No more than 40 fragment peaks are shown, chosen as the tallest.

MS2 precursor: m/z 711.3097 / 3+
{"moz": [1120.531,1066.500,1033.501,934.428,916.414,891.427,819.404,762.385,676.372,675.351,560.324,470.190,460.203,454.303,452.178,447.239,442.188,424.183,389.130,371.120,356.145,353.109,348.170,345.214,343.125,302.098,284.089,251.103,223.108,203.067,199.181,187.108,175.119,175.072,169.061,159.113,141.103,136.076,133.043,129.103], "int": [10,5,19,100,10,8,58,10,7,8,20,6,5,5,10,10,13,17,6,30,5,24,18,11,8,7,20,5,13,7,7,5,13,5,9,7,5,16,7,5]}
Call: AGGVC[Carbamidomethyl]EGTVC[Carbamidomethyl]YSGDM[Oxidation]LNPTK
How sure: 0.60
Other candidates: none of these [0.40]
Fragment ions:
ion	m/z
y3	345.214
y8	891.427
y1-H2O	129.103
immonium C(cam)	133.043
immonium Y	136.076

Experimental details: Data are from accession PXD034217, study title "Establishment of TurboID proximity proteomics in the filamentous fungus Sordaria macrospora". The sample material stems from Sordaria macrospora. Experimental condition: material: mycelium; medium: Sordaria Westergaard's medium with 50 nM biotin and 40 mg/L arginine; time: 4 days growth; treatment: biotin boost 10 µM, 30 min; extract: biotin affinity purification (Strep-Tactin). The proteins had been digested by trypsin. Instrument for these spectra: Q Exactive HF. Fragment m/z values are singly charged equivalents where a charge could be assigned, and as recorded otherwise.